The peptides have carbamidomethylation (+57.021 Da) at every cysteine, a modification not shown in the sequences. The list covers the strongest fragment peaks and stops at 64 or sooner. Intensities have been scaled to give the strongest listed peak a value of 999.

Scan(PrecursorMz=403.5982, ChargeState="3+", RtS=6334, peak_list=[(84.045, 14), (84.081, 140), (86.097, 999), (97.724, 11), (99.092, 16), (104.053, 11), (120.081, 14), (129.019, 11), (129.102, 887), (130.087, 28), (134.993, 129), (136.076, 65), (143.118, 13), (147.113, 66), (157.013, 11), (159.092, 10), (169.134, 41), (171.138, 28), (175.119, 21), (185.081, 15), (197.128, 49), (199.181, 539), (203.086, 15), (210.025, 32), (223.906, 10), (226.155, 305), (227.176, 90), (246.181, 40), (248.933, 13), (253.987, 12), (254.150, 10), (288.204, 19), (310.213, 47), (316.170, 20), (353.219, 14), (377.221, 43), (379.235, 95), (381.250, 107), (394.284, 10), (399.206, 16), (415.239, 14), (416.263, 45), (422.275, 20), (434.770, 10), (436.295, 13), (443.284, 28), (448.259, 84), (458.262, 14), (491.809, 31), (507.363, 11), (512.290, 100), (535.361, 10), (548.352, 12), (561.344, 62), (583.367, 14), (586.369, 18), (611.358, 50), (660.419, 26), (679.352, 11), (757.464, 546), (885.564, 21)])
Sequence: IIPKPVIAMVK
Posterior probability: 0.99
Alternatives: none found
PTMs: none
Mass error: +0.1 ppm
Taxon: Staphylococcus aureus
Neutral mass: 1207.773 Da
Marked peaks: 147.113 = y1, 246.181 = y2, 377.221 = y3, 448.259 = y4, 561.344 = y5, 757.464 = y7, 379.235 = y7^2, 885.564 = y8, 443.284 = y8^2, 491.809 = y9^2, 548.352 = y10^2, 227.176 = b2, 129.102 = y1-18, 130.087 = y1-17, 434.770 = y8-17^2, 199.181 = a2, 169.134 = internal PV-28, 197.128 = internal PV, 203.086 = internal AM, 226.155 = internal PK, 310.213 = internal PVI, 316.170 = internal IAM, 381.250 = internal PVIA, 415.239 = internal VIAM, 422.275 = internal PKPV, 436.295 = internal IPKP, 512.290 = internal PVIAM, 535.361 = internal PKPVI, 611.358 = internal PVIAMV, 84.081 = Imm-K-17, 86.097 = Imm-L/I, 104.053 = Imm-M

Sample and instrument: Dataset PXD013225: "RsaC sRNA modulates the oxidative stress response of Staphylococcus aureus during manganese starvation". Sample organism: Staphylococcus aureus. Experimental condition: material: cytoplasmic proteins; method: label-free nanoLC-MS/MS. Enzymatic digestion was performed using trypsin.